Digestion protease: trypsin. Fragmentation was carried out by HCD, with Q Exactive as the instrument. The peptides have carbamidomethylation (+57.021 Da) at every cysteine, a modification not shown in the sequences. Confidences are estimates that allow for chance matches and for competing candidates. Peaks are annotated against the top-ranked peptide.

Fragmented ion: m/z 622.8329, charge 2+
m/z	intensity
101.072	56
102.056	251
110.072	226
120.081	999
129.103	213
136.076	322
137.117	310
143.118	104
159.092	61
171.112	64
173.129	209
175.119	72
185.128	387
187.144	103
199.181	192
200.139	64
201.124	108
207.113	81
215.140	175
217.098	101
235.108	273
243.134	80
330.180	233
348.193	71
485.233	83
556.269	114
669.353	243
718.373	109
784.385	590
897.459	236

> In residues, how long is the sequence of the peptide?
11 amino acid residues.

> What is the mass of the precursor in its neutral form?
The neutral mass is 1243.651 Da, from (m/z − 1.00728) × 2.

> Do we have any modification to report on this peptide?
Yes: a heavy SILAC label on R11.

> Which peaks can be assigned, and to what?
120.081 imm. F; 784.385 y(7); 185.128 y(1); 235.108 b(2); 102.056 imm. E; 669.353 y(6); 897.459 y(8); 330.180 b(3)-H2O; 173.129 internal SL-CO; 556.269 y(5); 201.124 internal SL; 217.098 b(2)-H2O; 485.233 y(4); 207.113 a(2); 348.193 b(3)

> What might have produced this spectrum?
FSLIDLAGNER(+10.01) - confident

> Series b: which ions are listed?
b2 and b3.

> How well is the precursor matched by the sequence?
That is an error of +6.1 ppm, since the calculated m/z is 622.8291.

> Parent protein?
Kinesin-like protein KIF2A (KIF2A, O00139, Homo sapiens), residues 453 to 463.